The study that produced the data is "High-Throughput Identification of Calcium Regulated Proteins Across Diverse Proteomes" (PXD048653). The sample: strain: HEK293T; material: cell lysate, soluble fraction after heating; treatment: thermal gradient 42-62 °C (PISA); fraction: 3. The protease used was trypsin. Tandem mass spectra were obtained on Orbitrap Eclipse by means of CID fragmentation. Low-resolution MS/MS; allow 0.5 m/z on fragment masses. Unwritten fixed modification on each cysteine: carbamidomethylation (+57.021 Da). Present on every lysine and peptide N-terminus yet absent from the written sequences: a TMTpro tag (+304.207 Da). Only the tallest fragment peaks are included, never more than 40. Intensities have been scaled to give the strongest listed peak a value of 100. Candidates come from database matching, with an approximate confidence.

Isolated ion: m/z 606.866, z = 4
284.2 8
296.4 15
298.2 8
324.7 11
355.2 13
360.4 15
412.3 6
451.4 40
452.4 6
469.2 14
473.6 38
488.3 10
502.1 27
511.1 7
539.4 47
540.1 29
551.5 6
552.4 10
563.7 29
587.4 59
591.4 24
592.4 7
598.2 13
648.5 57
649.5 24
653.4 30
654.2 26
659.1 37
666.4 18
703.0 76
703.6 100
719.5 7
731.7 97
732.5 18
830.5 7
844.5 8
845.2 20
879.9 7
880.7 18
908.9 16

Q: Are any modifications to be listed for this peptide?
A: None to report.

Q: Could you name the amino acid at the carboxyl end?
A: The residue is lysine (K).

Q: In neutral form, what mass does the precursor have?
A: 2423.435 Da, i.e. (m/z − 1.00728) × 4.

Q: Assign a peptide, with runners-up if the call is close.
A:
1) LINKPMVGPEAGGTK: almost certain

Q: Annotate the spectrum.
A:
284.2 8 ?
296.4 15 ?
298.2 8 ?
324.7 11 ?
355.2 13 ?
360.4 15 ?
412.3 6 ?
451.4 40 y1
452.4 6 y1 13C
469.2 14 ?
473.6 38 ?
488.3 10 ?
502.1 27 ?
511.1 7 y8^2
539.4 47 b4^2
540.1 29 ?
551.5 6 y9-18^2
552.4 10 y2
563.7 29 ?
587.4 59 ?
591.4 24 y3-18
592.4 7 ?
598.2 13 ?
648.5 57 ?
649.5 24 ?
653.4 30 b6^2
654.2 26 ?
659.1 37 ?
666.4 18 y4
703.0 76 b7^2
703.6 100 ?
719.5 7 y5-18
731.7 97 b8^2
732.5 18 ?
830.5 7 ?
844.5 8 b10^2
845.2 20 ?
879.9 7 b11^2
880.7 18 ?
908.9 16 b12^2

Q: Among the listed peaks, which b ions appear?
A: b4, b6, b7, b8, b10, b11 and b12.

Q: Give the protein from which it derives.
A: STE20-like serine/threonine-protein kinase (SLK, Q9H2G2), residues 584 to 598.

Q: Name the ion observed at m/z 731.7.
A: m/z 731.7 is labelled b8^2, which refers to the first 8 residues (LINKPMVG), charge 2+.